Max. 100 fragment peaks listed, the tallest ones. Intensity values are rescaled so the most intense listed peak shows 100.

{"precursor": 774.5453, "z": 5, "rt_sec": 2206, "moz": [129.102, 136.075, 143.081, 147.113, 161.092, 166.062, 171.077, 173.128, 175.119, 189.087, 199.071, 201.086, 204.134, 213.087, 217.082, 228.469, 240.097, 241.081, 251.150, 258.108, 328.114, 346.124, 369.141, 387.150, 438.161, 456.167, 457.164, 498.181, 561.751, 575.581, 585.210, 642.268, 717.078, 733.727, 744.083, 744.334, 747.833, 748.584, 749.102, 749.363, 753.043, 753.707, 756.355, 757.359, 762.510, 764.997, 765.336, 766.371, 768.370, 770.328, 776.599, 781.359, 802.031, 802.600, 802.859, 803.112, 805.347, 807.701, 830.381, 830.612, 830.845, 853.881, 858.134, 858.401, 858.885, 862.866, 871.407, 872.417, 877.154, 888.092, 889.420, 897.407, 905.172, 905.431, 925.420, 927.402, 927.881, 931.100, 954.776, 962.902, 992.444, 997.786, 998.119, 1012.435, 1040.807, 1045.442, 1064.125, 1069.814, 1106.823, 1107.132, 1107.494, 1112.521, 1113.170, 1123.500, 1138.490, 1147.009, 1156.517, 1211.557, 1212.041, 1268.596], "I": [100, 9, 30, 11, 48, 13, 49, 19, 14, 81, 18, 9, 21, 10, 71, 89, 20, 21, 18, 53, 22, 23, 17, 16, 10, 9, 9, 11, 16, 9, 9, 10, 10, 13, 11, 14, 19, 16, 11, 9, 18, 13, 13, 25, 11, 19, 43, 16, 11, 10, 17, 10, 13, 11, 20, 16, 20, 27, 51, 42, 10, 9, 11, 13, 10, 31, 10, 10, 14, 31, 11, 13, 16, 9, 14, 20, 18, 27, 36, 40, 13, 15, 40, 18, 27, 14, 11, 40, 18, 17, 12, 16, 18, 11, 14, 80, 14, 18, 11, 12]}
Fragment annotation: [(147.113, "y1"), (204.134, "y2"), (561.751, "y10^2"), (747.833, "y13^2"), (805.347, "y14^2"), (862.866, "y15^2"), (575.581, "y15^3"), (927.402, "y16^2"), (962.902, "y17^2"), (642.268, "y17^3"), (1012.435, "y18^2"), (1147.009, "y21^2"), (764.997, "y21^3"), (807.701, "y22^3"), (888.092, "y25^3"), (931.100, "y26^3"), (954.776, "y27^3"), (997.786, "y28^3"), (1040.807, "y29^3"), (1069.814, "y30^3"), (1112.521, "y31^3"), (189.087, "b2"), (129.102, "y1-H2O"), (1138.490, "y21-NH3^2"), (171.077, "b2-H2O"), (258.108, "b3-H2O"), (387.150, "b4-H2O"), (161.092, "a2"), (328.114, "internal SEE-H2O"), (346.124, "internal SEE"), (765.336, "y21^3 iso1"), (998.119, "y28^3 iso1")]
First choice: STSEEQSEEAEGAIKPTAVAEDDEKDTSERDNSEGK (secure)
Elemental formula: C153H246N44O73
Error: +0.3 ppm
Matched intensity: 48%
From protein: Isoform 2 of Zinc finger homeobox protein 4 (ZFHX4, Q86UP3-2)
Location: 1129-1164
Taxon: Homo sapiens

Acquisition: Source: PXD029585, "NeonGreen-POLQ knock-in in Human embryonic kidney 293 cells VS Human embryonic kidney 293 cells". The sample was obtained from Homo sapiens. Sample conditions: strain: HEK-293T; material: nuclear extract; extract: mNeonGreen-Trap immunoprecipitation. The peptides result from digestion with trypsin. Setup: Orbitrap Exploris 480, HCD.